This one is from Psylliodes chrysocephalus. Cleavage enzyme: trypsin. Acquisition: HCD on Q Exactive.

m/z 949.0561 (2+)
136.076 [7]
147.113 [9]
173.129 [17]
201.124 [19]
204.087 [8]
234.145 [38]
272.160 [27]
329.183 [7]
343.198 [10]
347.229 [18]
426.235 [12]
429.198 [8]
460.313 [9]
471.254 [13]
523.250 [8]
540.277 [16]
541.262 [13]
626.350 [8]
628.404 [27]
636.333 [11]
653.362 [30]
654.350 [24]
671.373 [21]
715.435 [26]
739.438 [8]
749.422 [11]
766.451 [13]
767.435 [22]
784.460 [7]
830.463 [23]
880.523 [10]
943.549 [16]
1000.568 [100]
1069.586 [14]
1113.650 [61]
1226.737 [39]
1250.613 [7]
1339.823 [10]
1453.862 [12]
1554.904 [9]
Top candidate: SIAATNLLLGLDSPALISK
Certainty: 0.99
Modified residues: none; Formula: C85H149N21O27; Calculated monoisotopic mass: 1896.0932 Da; Precursor mass error: +2.4 ppm; Protein match: Aspartate aminotransferase (PSYICH_LOCUS5373, A0A9P0CRM2); Protein positions: 78-96; Precursor neutral mass: 1896.098 Da; Stretches of unproven order: S1-I2, P14-A15
Marked peaks: 147.113 -> y1+; 234.145 -> y2+; 347.229 -> y3+; 460.313 -> y4+; 628.404 -> y6+; 715.435 -> y7+; 830.463 -> y8+; 943.549 -> y9+; 1000.568 -> y10+; 1113.650 -> y11+; 1226.737 -> y12+; 1339.823 -> y13+; 1453.862 -> y14+; 1554.904 -> y15+; 201.124 -> b2+; 272.160 -> b3+; 343.198 -> b4+; 671.373 -> b7+; 784.460 -> b8+; 426.235 -> b5-H2O+; 540.277 -> b6-H2O+; 541.262 -> b6-NH3+; 653.362 -> b7-H2O+; 654.350 -> b7-NH3+; 766.451 -> b8-H2O+; 767.435 -> b8-NH3+; 880.523 -> b9-NH3+; 173.129 -> a2+; 329.183 -> internal TNL